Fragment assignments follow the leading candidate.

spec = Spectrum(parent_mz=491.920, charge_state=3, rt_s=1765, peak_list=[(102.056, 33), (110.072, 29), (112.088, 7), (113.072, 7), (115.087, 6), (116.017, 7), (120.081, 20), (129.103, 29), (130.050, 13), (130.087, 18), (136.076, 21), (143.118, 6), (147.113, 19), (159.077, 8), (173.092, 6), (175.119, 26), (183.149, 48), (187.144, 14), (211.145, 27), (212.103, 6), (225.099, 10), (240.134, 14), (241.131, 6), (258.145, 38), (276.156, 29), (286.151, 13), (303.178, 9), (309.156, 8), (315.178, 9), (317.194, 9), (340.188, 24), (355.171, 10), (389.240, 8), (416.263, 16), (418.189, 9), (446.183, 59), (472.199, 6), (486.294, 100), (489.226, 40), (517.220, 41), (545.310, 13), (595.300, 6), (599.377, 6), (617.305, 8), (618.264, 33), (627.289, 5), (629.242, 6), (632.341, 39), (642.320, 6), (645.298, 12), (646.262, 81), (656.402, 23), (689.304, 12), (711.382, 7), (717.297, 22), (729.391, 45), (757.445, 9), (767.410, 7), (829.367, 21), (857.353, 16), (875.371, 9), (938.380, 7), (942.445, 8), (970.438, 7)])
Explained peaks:
147.113 y1 +K
276.156 y2 +E
389.240 y3 +I
486.294 y4 +P
599.377 y5 +L
656.402 y6 +G
757.445 y7 +T
286.151 b2 +RE
446.183 b3 +C[Carbamidomethyl]
517.220 b4 +A
646.262 b5 +E
717.297 b6 +A
875.371 b8 +TG
129.103 y1-H2O
130.087 y1-NH3
258.145 y2-H2O
629.242 b5-NH3
857.353 b8-H2O
970.438 b9-H2O
418.189 a3
489.226 a4
618.264 a5
689.304 a6
159.077 internal TG
173.092 internal AT
183.149 internal LP-CO
211.145 internal LP
340.188 internal PIE
102.056 imm E
112.088 imm R-NH3
Rank 1: REC[Carbamidomethyl]AEATGLPIEK
Assignment confidence: 0.99
Monoisotopic mass: 1472.7293 Da | Intensity explained: 64% | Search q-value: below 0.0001 | Precursor neutral mass: 1472.738 Da | Order taken from the database: R1-E2
Probable second peptide in the scan: LSHSGYVPSEVAAR, charge 3, m/z 491.59; its peaks: y1 175.119, y3 317.194, y4 416.263, y6 632.341, b6 645.298, y7 729.391

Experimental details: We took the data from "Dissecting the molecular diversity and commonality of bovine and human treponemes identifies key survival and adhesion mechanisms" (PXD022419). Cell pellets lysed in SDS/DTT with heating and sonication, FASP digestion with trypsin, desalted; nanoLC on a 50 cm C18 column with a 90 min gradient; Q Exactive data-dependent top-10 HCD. Recorded for this sample: material: cell pellet. The protein sample was treated with trypsin for digestion. Mass spectrometer: Q Exactive.